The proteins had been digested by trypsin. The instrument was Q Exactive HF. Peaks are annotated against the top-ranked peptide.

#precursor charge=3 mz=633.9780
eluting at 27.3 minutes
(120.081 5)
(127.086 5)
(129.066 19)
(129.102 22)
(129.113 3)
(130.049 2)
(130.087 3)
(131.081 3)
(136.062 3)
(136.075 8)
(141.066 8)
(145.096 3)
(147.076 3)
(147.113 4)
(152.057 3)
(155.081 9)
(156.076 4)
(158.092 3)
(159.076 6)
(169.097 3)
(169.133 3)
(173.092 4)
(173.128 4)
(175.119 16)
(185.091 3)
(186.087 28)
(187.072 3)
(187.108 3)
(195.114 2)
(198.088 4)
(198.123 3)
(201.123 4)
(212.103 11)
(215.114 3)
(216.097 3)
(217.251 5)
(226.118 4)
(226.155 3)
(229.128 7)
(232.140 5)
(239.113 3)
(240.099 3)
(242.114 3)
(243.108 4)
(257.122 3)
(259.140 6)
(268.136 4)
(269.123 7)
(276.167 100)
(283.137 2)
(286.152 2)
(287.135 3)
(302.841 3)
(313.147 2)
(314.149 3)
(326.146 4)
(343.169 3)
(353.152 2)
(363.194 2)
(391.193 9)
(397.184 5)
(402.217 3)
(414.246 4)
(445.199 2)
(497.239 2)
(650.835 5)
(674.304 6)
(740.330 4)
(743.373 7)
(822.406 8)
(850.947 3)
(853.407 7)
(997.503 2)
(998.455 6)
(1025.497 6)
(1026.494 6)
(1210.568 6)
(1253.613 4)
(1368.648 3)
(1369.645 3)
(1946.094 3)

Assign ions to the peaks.
ion	m/z
y1	175.119
y2	276.167
y3	391.193
y6	674.304
y13 2+	650.835
y15 2+	743.373
y17 2+	822.406
b2	129.066
b3	186.087
b4	257.122
b5	314.149
y2-NH3	259.140
y10-NH3	998.455
b4-H2O	239.113
b6-H2O	397.184
a3	158.092
a4	229.128
a5	286.152
GT-CO internal	131.081
GT-H2O internal	141.066
TA-CO internal	145.096
TA-H2O internal	155.081
GT internal	159.076
PA internal	169.097
TA internal	173.092
AD internal	187.072
GTG-H2O internal	198.088
GTG internal	216.097
TGQ-H2O internal	269.123
TGQ internal	287.135
immonium R	129.113

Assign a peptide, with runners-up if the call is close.
GAGAGTGQTALGAGRPADDTR
Chance of being right: 0.99
Alternative assignments: -

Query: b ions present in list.
b2, b3, b4 and b5.